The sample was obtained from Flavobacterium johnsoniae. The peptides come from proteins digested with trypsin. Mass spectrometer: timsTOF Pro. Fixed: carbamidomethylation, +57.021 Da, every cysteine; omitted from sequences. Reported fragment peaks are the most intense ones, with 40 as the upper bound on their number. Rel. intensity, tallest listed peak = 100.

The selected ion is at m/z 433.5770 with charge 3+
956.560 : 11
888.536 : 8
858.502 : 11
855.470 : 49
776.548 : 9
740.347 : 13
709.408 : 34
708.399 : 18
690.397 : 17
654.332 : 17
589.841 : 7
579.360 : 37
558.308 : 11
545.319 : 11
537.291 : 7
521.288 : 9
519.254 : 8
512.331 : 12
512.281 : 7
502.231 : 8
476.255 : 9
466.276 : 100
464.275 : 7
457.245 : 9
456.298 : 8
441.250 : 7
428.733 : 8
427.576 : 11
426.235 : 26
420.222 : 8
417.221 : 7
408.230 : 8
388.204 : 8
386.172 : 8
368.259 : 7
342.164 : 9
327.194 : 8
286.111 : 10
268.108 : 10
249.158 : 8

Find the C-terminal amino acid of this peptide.
Arginine (R).

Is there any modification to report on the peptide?
No.

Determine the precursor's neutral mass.
1297.709 Da [(m/z − 1.00728) × 3].

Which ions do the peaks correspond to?
y3 at 466.28, y4 at 579.36, y5 at 708.40, y6 at 855.47, y8++ at 521.29, b7++ at 417.22, y5-H2O at 690.40, y8-H2O++ at 512.28, b4-H2O at 426.24

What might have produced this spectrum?
1. EKSVFEIYKR, high, 99%

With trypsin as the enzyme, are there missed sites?
2, C-terminal to K2 and K9.

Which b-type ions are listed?
b7.

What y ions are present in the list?
y3, y4, y5, y6 and y8.